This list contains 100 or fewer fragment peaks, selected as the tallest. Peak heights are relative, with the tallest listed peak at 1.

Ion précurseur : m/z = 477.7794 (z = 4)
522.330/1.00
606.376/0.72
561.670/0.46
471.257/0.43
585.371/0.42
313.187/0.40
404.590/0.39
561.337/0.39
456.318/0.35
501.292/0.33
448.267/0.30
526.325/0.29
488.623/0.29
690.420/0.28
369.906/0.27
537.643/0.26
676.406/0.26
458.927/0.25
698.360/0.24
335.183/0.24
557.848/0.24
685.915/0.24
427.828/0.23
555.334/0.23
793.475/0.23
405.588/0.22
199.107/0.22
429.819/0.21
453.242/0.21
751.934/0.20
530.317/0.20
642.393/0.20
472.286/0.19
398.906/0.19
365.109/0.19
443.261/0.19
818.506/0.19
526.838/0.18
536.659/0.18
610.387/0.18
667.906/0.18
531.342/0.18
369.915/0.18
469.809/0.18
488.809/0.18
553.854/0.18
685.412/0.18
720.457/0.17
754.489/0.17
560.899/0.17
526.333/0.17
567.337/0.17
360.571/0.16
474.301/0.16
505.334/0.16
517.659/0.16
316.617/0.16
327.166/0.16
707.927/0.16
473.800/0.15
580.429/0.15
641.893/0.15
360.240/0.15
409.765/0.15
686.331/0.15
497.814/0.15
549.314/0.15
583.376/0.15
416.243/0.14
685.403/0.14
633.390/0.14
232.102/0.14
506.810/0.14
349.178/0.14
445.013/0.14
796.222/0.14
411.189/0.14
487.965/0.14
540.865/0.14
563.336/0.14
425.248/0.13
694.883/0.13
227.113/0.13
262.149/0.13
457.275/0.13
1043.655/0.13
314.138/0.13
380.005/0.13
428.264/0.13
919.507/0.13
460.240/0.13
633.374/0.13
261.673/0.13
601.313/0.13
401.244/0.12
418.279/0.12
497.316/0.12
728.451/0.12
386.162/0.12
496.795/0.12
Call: PEPSKSAPAPKKGSKKAIS
ID confidence: confident, 99%
Molecular formula: C84H146N24O26
Mass error: +2.3 ppm
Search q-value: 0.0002
Source protein: Histone H2B type 1-B (H2bc3, Q64475)
Protein's organism: Mus musculus
Observed mass: 1907.088 Da
Order not shown by the fragments: P1-E2, P3-S4, S14-S19
Peak assignments: a2 199.107, internal PSK 313.187, internal SAPA 327.166, b7^2+ 349.178, y12^3+ 404.590, b4 411.189, y13^3+ 428.264, y14^3+ 457.275, internal PSKSA 471.257, y9^2+ 473.800, y9^2+ iso1 474.301, y10^2+ 522.330, y11^2+ 557.848, y17^3+ 561.337, y17^3+ iso1 561.670, y12^2+ 606.376, y6 633.390, y13^2+ 641.893, y13^2+ iso1 642.393, y14-H2O^2+ 676.406, y14^2+ 685.412, y14^2+ iso1 685.915, y7 690.420, y8 818.506, y10 1043.655

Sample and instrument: Sample from Mus musculus. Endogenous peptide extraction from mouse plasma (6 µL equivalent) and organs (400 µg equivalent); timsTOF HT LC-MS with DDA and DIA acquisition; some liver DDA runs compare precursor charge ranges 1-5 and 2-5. Proteolytic digestion was not part of the sample preparation. Instrument = timsTOF HT.